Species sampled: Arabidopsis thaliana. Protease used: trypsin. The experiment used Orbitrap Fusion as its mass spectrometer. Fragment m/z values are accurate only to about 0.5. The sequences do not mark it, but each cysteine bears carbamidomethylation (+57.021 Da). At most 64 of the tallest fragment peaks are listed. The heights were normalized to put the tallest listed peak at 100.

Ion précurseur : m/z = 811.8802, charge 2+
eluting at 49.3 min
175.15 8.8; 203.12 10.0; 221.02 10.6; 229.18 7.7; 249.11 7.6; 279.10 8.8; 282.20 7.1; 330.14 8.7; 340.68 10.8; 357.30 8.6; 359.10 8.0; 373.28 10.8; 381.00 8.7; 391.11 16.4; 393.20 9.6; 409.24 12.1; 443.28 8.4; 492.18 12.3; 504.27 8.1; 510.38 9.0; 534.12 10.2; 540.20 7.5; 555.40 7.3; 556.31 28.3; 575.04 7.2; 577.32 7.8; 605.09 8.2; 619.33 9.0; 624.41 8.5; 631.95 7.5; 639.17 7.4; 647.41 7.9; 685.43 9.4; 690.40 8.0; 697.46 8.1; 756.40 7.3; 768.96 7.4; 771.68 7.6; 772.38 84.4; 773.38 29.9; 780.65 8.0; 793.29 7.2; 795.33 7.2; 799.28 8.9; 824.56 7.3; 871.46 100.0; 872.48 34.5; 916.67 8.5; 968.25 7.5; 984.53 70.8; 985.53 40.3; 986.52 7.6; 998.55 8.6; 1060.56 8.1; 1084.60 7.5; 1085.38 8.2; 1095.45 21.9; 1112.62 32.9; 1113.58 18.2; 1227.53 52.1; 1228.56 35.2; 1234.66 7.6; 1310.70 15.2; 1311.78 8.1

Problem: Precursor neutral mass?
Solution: 1621.746 Da. Working: subtract the proton mass 1.00728 from the m/z, then multiply by 2.

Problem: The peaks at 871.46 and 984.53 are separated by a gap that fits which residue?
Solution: The spacing comes out at 113.07. That corresponds to leucine or isoleucine (L/I), residue mass 113.08.

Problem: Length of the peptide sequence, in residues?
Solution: A total of 13 residues.

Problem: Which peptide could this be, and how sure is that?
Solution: FTM[Oxidation]DQLVSEFAYR - 99%

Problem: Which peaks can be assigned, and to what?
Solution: y(7) = 871.46; y(6) = 772.38; y(8) = 984.53; y(10) = 1227.53; y(8) isotope = 985.53; y(10) isotope = 1228.56; y(7) isotope = 872.48; y(9) = 1112.62; y(6) isotope = 773.38; y(4) = 556.31; y(9) isotope = 1113.58; y(3) = 409.24; a(2) = 221.02; y(5) = 685.43; y(1) = 175.15; b(2) = 249.11; b(5) = 639.17